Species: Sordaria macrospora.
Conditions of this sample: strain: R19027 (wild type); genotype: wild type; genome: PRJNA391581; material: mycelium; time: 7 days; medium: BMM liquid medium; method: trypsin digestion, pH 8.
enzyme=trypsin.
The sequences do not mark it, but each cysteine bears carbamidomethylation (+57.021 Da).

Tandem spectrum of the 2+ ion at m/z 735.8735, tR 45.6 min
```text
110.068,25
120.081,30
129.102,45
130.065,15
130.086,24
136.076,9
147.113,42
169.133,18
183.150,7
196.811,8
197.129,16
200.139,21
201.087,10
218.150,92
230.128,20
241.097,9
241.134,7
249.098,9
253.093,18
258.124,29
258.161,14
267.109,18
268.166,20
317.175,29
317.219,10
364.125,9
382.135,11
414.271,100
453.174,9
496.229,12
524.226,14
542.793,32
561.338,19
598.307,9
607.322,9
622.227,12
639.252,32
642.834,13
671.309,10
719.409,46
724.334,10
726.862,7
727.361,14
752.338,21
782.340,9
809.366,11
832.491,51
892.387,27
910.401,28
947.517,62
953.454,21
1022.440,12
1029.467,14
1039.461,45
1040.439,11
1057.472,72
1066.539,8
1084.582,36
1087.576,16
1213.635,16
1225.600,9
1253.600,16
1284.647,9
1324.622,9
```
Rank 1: WAEHDLGTFPVAK [0.99]
Modified residues: none
Bond coverage: 12 of 12
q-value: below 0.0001
Protein: Glutaminase GtaA (SMACR_06286, A0A8S8ZZ04)
Organism: Sordaria macrospora
Ion assignments: 147.113 = y1 +K, 218.150 = y2 +A, 317.219 = y3 +V, 414.271 = y4 +P, 561.338 = y5 +F, 719.409 = y7 +GT, 832.491 = y8 +L, 947.517 = y9 +D, 1084.582 = y10 +H, 542.793 = y10 2+, 1213.635 = y11 +E, 607.322 = y11 2+, 1284.647 = y12 +A, 642.834 = y12 2+, 258.124 = b2 +WA, 524.226 = b4 +EH, 639.252 = b5 +D, 752.338 = b6 +L, 809.366 = b7 +G, 910.401 = b8 +T, 1057.472 = b9 +F, 1253.600 = b11 +PV, 1324.622 = b12 +A, 129.102 = y1-H2O, 130.086 = y1-NH3, 200.139 = y2-H2O, 598.307 = y11-H2O 2+, 892.387 = b8-H2O, 1039.461 = b9-H2O, 230.128 = a2, 496.229 = a4, 1225.600 = a11, 726.862 = p-H2O 2+, 727.361 = p-NH3 2+, 169.133 = int(PV-CO), 197.129 = int(PV), 201.087 = int(AE), 249.098 = int(EH-H2O), 253.093 = int(HD), 267.109 = int(EH), 268.166 = int(PVA), 364.125 = int(EHD-H2O), 382.135 = int(EHD), 453.174 = int(AEHD), 110.068 = H immonium, 120.081 = F immonium